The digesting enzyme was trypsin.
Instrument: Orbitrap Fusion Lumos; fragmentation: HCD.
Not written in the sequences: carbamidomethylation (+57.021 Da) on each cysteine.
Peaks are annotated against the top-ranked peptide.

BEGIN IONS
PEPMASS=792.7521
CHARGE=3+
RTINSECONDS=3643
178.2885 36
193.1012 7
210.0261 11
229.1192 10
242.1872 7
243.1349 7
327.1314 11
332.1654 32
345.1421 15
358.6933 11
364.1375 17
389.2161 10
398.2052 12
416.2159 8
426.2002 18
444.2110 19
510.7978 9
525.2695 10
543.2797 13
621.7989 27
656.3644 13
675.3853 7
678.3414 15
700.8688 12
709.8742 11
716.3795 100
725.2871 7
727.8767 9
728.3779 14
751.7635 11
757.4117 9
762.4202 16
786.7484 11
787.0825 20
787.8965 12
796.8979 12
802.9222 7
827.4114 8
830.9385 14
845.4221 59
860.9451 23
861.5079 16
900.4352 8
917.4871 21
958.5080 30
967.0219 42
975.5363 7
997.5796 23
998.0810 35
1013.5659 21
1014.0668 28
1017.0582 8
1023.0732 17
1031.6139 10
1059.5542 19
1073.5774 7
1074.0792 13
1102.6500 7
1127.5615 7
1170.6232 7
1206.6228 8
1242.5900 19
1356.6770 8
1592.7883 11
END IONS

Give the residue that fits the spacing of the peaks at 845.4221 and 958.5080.
gap=113.0859; residue=leucine or isoleucine (L/I); residue mass=113.0841

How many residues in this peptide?
Residues: 22.

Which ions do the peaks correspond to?
716.3795 [y7], 845.4221 [y8], 967.0219 [y18++], 958.5080 [y9], 860.9451 [y16++], 917.4871 [y17++], 787.0825 [parent-NH3+++], 1059.5542 [y10], 444.2110 [b4], 426.2002 [b4-H2O], 345.1421 [b3], 830.9385 [b15++], 543.2797 [b5], 1074.0792 [y20++ iso1], 656.3644 [b6], 787.8965 [y15-H2O++], 796.8979 [y15++], 700.8688 [b13-H2O++], 327.1314 [b3-H2O], 709.8742 [b13++], 358.6933 [y7++], 1592.7883 [y15], 786.7484 [parent-H2O+++], 389.2161 [y4], 525.2695 [b5-H2O], 757.4117 [b14-H2O++], 827.4114 [y8-H2O], 1206.6228 [y11], 416.2159 [a4], 1073.5774 [y20++], 243.1349 [int(IE)], 242.1872 [int(LK)], 1170.6232 [b11]

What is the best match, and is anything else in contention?
ETNVVLKPGMTFTIEPMVNAGK
Probability: 99%
Other possibilities: none

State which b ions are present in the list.
b3, b4, b5, b6, b11, b13 and b15.